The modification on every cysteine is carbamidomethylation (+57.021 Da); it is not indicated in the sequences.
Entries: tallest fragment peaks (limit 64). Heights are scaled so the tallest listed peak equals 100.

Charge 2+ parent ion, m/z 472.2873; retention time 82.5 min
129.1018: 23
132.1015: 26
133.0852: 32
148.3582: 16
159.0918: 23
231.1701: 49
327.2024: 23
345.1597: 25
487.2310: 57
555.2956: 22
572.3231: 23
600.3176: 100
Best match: CLAAALIVL [0.99]
Modified residues: only the fixed ones | Intensity explained: 72% | Backbone bonds with an ion: 5 of 8 | Protein: Isoform M1 of Pyruvate kinase PKM (Pkm, P52480-2) | Observed mass: 942.560 Da | Peptide ends: one end was not made by the enzyme
Fragment assignments:
  600.3176 b6
  487.2310 b5
  231.1701 y2
  132.1015 y1
  345.1597 b3
  572.3231 a6
  327.2024 internal-LAAA

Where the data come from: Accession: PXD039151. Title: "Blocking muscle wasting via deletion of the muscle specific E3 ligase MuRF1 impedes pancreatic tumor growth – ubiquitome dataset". In terms of species, the sample is from Mus musculus. Recorded for this sample: material: tibialis anterior muscle (pooled); extract: diGly (K-ε-GG) ubiquitin remnant peptide enrichment. The enzyme used for digestion was trypsin. Fragmentation: HCD; instrument: Orbitrap Fusion Lumos.